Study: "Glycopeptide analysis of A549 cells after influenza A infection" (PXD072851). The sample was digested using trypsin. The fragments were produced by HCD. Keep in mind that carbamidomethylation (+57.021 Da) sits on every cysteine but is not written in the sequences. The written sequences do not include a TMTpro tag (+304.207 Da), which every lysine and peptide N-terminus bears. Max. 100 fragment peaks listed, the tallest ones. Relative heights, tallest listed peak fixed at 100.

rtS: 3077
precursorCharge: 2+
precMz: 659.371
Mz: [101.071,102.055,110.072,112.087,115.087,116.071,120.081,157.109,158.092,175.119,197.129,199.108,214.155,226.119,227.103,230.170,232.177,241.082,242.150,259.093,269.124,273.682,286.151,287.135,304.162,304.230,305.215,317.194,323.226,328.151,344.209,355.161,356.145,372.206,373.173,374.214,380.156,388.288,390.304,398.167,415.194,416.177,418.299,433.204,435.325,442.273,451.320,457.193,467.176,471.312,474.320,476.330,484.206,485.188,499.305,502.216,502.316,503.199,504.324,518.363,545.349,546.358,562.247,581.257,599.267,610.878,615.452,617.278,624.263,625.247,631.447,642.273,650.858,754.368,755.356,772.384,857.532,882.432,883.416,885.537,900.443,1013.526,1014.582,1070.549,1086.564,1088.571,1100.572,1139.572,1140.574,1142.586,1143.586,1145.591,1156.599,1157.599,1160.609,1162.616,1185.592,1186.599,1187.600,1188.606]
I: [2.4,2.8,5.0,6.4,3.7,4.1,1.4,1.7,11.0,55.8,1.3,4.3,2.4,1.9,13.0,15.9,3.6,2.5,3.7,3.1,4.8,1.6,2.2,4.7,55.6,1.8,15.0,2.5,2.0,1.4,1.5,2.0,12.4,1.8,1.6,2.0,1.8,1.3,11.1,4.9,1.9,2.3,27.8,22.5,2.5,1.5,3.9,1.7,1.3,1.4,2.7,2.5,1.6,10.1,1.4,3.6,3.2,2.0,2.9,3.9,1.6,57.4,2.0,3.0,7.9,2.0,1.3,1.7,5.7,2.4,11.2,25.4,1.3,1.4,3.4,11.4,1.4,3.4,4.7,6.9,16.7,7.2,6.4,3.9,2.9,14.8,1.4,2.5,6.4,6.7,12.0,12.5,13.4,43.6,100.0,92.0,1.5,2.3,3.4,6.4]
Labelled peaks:
ion	m/z
b2	546.358
y1	175.119
y2	304.162
b1	418.299
y5-NH3	642.273
y3	433.204
y7	900.443
whole tag	305.215
int PEE	356.145
y6	772.384
a3	631.447
a1	390.304
y1-NH3	158.092
int PEEE	485.188
b5	885.537
R-NH3 immonium	112.087
b6	1014.582
y7-NH3	883.416
y2-NH3	287.135
a2	518.363
y6-NH3	755.356
y7-H2O	882.432
E immonium	102.055
Q immonium	101.071
y3-NH3	416.177
y2-H2O	286.151
y4	562.247
y3-H2O	415.194
y1-H2O	157.109
y6-H2O	754.368
precursor-NH3^2	650.858
Peptide candidates: {"LQIPEEER": "99%"}
Matched intensity: 45%; Order not fixed by the main ion series: I3-P4